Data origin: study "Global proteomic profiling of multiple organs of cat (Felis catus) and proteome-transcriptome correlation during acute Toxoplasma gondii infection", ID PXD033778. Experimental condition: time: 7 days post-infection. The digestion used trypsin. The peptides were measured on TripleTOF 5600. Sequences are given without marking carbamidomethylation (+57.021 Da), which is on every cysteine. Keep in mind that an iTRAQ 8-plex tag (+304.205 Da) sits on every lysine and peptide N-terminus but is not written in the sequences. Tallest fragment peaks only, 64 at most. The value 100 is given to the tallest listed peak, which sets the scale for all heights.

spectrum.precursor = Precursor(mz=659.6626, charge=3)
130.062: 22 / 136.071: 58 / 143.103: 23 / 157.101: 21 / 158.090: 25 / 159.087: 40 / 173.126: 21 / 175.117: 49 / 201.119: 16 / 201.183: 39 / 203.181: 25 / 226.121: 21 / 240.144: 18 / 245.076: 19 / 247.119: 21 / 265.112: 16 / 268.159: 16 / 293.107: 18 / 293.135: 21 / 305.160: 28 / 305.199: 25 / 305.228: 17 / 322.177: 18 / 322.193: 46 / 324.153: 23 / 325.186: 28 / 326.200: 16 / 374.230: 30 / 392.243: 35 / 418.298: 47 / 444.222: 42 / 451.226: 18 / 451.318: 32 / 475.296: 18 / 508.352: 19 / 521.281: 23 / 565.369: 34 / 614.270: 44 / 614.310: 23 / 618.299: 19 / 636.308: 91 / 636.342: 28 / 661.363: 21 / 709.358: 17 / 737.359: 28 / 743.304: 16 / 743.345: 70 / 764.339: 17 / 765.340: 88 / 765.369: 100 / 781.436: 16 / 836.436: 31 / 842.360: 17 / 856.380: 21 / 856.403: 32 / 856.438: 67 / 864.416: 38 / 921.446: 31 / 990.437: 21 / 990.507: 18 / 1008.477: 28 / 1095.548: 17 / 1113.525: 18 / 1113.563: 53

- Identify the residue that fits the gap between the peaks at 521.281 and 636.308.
  They sit 115.027 apart, and that matches aspartate (D) (residue mass 115.027).

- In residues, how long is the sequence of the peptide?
  Its length is 14 residues.

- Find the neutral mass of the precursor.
  It comes to 1975.966 Da, via (m/z − 1.00728) × 3.

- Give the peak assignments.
  175.12 -> y1 +R, 322.19 -> y2 +F, 451.23 -> y3 +E, 226.12 -> y3(2+), 743.35 -> y5 +EY, 856.40 -> y6 +I, 1113.56 -> y9 +GSL, 392.24 -> b1 +S, 521.28 -> b2 +E, 636.31 -> b3 +D, 765.37 -> b4 +E, 864.42 -> b5 +V, 921.45 -> b6 +G, 1008.48 -> b7 +S, 158.09 -> y1-NH3, 305.16 -> y2-NH3, 1095.55 -> y9-H2O, 618.30 -> b3-H2O, 737.36 -> a4

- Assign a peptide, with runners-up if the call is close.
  {"SEDEVGSLIEYEFR": "99%"}

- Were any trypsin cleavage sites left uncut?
  None.

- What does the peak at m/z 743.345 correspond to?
  For m/z 743.345, the assignment is y5: the last 5 residues (EYEFR), charge 1+.